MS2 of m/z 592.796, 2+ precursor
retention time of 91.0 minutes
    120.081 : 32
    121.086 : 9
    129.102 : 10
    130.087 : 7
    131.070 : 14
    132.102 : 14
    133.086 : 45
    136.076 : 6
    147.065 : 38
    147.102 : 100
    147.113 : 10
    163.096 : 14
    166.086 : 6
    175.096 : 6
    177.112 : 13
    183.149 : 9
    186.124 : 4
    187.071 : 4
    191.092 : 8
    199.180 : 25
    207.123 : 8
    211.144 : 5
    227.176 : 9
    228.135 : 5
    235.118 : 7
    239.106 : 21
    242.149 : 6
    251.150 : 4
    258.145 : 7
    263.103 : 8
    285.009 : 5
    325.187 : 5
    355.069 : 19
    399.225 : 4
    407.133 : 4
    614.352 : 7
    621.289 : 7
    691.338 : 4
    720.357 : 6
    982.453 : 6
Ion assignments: 120.081 = imm F, 132.102 = y1, 121.086 = imm F+i, 621.289 = b5, 720.357 = b6, 982.453 = b8
Candidate peptides: {"KTDFEVFDAL": "80%", "something unlisted": "20%"}

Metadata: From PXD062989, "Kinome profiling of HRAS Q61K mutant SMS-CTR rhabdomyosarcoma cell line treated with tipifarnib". Taxonomy: Homo sapiens. Enzyme: trypsin. The instrument was Q Exactive HF, and the fragmentation method was HCD.